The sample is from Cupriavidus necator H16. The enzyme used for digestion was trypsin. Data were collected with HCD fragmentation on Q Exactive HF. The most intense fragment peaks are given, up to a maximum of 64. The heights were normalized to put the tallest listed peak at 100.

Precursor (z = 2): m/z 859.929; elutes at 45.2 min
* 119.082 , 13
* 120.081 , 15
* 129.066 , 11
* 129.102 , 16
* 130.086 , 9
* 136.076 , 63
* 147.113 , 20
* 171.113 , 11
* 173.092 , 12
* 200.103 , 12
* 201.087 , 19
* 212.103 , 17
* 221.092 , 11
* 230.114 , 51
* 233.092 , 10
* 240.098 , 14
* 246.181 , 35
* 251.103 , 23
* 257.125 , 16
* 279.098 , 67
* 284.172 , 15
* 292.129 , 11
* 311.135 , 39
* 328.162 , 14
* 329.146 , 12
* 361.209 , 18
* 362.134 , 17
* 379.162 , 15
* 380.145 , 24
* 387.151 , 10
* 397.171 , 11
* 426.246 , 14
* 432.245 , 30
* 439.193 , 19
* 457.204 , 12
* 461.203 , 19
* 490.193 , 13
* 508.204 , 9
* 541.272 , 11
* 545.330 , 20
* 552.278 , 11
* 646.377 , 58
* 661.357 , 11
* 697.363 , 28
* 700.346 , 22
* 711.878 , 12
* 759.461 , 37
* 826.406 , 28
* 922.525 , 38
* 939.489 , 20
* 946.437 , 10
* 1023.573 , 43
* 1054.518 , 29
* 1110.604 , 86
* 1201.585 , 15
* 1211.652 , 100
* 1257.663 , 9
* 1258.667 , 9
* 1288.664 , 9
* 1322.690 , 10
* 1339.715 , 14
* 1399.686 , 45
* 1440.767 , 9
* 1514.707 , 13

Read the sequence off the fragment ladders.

Precursor m/z 859.929 at 2+ works out to 1717.843 Da neutral mass.

y ladder from the C-terminus, baseline water + proton = 19.018:
y1 147.113: +128.095 = K
y2 246.181: +99.068 = V
y3 361.209: +115.028 = D
y4 432.245: +71.036 = A
y5 545.330: +113.085 = L/I
y6 646.377: +101.047 = T
y7 759.461: +113.084 = L/I
y8 922.525: +163.064 = Y
y9 1023.573: +101.048 = T
y10 1110.604: +87.031 = S
y11 1211.652: +101.048 = T
y12 1339.715: +128.063 = Q
y13 1440.767: +101.052 = T
Delta mass, final y ion to intact peptide (MH+): 278.08 = a mass that would fit D + Y, or M + M(+15.99)

b series | from N-terminus | start H+ (1.007):
b2 279.098: +278.091 = a mass that would fit D + Y, or F + M, or M + M(+15.99)
b3 380.145: +101.047 = T
b4 508.204: +128.059 = Q

Partial sequence: (278.091 Da)TQTSTYLTLADVK. L = Leu or Ile.

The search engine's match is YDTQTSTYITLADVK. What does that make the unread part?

278.091 = YD (calculated 278.090)
Peptide mass: 1717.841 Da (calculated).

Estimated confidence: very strong, 99%
Ions assigned:
| m/z | ion |
|---|---|
| 147.113 | y1 |
| 246.181 | y2 |
| 361.209 | y3 |
| 432.245 | y4 |
| 545.330 | y5 |
| 646.377 | y6 |
| 759.461 | y7 |
| 922.525 | y8 |
| 1023.573 | y9 |
| 1110.604 | y10 |
| 1211.652 | y11 |
| 1339.715 | y12 |
| 1440.767 | y13 |
| 279.098 | b2 |
| 380.145 | b3 |
| 508.204 | b4 |
| 129.102 | y1-H2O |
| 130.086 | y1-NH3 |
| 1322.690 | y12-NH3 |
| 661.357 | y12-H2O²⁺ |
| 711.878 | y13-H2O²⁺ |
| 362.134 | b3-H2O |
| 490.193 | b4-H2O |
| 251.103 | a2 |
| 212.103 | internal-TQ-H2O |
| 230.114 | internal-TQ |
| 136.076 | imm. Y |